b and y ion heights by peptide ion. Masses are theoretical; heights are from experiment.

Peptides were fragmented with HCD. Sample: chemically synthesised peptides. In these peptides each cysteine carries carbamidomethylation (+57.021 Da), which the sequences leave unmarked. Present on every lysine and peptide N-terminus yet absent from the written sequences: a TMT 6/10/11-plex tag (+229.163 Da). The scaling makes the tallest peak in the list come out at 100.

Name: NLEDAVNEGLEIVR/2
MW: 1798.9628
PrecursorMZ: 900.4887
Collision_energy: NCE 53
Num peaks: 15
175.119 75 y1
274.187 12 y2
344.213 100 b1
387.271 14 y3
457.297 27 b2
516.314 3 y4
586.340 20 b3
629.398 8 y5
686.420 8 y6
701.367 100 b4
772.404 39 b5
871.472 9 b6
985.515 3 b7
1099.611 3 y10
1171.579 1 b9

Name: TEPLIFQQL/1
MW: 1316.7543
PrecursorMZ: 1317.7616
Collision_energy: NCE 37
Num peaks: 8
260.160 3 y2
331.218 38 b1
460.260 97 b2
557.313 40 b3
670.397 100 b4
783.481 42 b5
930.550 15 b6
1058.608 6 b7

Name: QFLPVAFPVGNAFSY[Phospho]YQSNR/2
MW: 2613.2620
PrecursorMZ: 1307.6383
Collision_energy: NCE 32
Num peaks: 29
175.119 5 y1
289.162 2 y2
358.229 29 b1
376.194 5 y3
504.252 1 y4
505.297 56 b2
618.381 100 b3
667.316 4 y5
715.434 5 b4
791.838 1 y13 2+
814.502 23 b5
865.372 1 y14 2+
885.540 32 b6
910.345 2 y6
997.378 5 y7
998.951 3 y17 2+
1032.608 30 b7
1144.446 4 y8
1215.483 5 y9
1228.729 4 b9
1329.526 1 y10
1386.547 8 y11
1399.794 2 b11
1470.831 2 b12
1485.616 4 y12
1582.669 27 y13
1729.737 7 y14
1800.774 7 y15
1996.895 17 y17

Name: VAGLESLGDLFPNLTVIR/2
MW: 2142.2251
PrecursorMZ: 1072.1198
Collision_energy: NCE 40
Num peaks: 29
175.119 29 y1
288.203 5 y2
329.239 53 b1
387.271 5 y3
400.276 29 b2
457.297 37 b3
488.319 6 y4
570.381 22 b4
601.403 5 y5
699.424 32 b5
715.446 3 y6
786.456 23 b6
812.499 26 y7
899.540 8 b7
956.561 5 b8
959.567 12 y8
1071.588 52 b9
1072.651 100 y9
1184.672 20 b10
1187.678 6 y10
1244.700 16 y11
1331.741 16 b11
1357.784 6 y12
1444.816 20 y13
1573.858 11 y14
1686.943 4 y15
1743.964 12 y16
1815.001 18 y17
1969.121 3 b17

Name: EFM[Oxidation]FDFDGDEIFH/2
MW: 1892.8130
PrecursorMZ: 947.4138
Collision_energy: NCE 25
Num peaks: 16
156.077 41 y1
303.145 32 y2
359.213 2 b1
416.229 5 y3
506.281 2 b2
545.272 5 y4
653.317 2 b3
717.320 10 y6
915.412 100 b5
979.416 6 y8
1062.480 3 b6
1177.507 8 b7
1349.556 3 b9
1478.598 9 b10
1591.682 10 b11
1738.751 6 b12

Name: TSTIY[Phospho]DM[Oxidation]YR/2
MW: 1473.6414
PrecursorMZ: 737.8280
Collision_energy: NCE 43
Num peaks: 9
175.119 100 y1
331.218 51 b1
338.182 41 y2
418.250 26 b2
485.218 5 y3
519.298 55 b3
632.382 43 b4
875.411 7 b5
990.438 20 b6

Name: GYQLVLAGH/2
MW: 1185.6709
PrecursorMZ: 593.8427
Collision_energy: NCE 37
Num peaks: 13
156.077 100 y1
213.098 31 y2
284.135 14 y3
287.192 2 b1
397.219 6 y4
450.255 3 b2
496.288 1 y5
578.314 18 b3
691.398 33 b4
790.466 38 b5
903.550 20 b6
974.587 10 b7
1031.609 14 b8